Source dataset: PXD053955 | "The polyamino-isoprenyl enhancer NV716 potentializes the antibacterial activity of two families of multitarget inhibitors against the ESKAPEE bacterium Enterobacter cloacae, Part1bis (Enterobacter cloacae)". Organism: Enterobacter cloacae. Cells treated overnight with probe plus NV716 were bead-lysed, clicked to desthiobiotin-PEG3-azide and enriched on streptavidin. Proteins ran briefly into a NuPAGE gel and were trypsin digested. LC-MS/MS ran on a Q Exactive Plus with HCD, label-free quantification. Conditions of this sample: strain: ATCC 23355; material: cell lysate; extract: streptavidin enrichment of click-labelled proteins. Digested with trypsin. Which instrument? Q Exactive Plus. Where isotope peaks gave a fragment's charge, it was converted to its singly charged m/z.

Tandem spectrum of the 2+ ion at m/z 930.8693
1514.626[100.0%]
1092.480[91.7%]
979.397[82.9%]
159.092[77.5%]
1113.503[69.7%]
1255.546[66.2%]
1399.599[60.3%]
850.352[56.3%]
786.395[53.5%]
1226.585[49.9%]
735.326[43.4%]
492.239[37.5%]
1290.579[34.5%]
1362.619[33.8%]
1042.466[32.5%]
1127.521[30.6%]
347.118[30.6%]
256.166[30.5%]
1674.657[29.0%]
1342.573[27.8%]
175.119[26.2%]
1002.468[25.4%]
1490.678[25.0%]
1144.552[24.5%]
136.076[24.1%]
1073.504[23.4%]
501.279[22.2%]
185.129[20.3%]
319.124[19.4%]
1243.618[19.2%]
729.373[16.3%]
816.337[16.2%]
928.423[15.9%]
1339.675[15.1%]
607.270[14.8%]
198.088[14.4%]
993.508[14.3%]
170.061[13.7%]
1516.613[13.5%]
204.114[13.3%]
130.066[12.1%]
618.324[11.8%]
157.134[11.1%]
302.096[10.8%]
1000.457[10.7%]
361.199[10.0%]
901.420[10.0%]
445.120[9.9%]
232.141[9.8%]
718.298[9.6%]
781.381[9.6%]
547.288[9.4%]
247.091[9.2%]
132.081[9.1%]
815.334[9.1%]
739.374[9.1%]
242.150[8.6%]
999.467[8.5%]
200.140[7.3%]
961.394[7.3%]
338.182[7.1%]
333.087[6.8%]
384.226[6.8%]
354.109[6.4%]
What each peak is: 136.076 Imm-Y, 159.092 Imm-W, 175.119 y1+, 319.124 a2+, 333.087 int. C[Carbamidomethyl]DG, 347.118 b2+, 361.199 y2+, 492.239 y3+, 607.270 y4+, 718.298 y5-NH3+, 735.326 y5+, 850.352 y6+, 961.394 y7-H2O+, 979.397 y7+, 1092.480 y8+, 1255.546 y9+, 1342.573 y10+, 1399.599 y11+, 1514.626 y12+, 1674.657 y13+
Plausible peptides: {"WC[Carbamidomethyl]DGSYLEDQDMWR": "confident"}
Cleavages seen: 13 of 13
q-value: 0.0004